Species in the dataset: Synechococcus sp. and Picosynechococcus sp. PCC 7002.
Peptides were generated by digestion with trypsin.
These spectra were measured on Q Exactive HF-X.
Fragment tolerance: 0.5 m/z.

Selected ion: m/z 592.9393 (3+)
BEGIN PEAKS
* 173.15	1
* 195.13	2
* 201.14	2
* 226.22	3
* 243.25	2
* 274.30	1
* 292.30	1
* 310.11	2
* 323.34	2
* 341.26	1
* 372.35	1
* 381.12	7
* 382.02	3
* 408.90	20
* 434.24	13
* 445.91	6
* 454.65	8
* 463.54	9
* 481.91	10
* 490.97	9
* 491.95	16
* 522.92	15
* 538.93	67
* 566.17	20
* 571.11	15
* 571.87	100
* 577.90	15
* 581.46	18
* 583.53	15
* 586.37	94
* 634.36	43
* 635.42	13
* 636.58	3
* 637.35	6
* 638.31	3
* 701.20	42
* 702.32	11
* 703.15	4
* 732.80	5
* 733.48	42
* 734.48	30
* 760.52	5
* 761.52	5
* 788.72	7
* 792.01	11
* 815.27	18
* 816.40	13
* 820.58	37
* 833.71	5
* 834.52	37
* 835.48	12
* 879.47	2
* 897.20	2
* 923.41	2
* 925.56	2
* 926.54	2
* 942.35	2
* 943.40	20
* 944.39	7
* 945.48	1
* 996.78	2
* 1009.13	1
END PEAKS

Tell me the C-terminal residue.
That is arginine (R).

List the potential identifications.
* HGDM(ox)EDNKTVSLC(cam)VR, confident

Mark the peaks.
195.13: b2; 310.11: b3; 434.24: y3; 481.91: y8^2; 522.92: b9^2; 538.93: y9^2; 586.37: b5; 634.36: y5; 635.42: y5 isotope; 701.20: b6; 702.32: b6 isotope; 733.48: y6; 792.01: y13^2; 815.27: b7; 820.58: y14^2; 834.52: y7; 835.48: y7 isotope; 943.40: b8; 944.39: b8 isotope

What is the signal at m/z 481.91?
The peak at m/z 481.91 is the ion y8^2, which here means the last 8 residues (KTVSLCVR), charge 2+.

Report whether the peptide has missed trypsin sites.
Yes, 1; the enzyme did not cut after K8.

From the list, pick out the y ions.
y3, y5, y6, y7, y8, y9, y13 and y14.

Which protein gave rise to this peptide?
Ferredoxin--NADP reductase (petH, P31973, Picosynechococcus sp.), residues 188 to 202.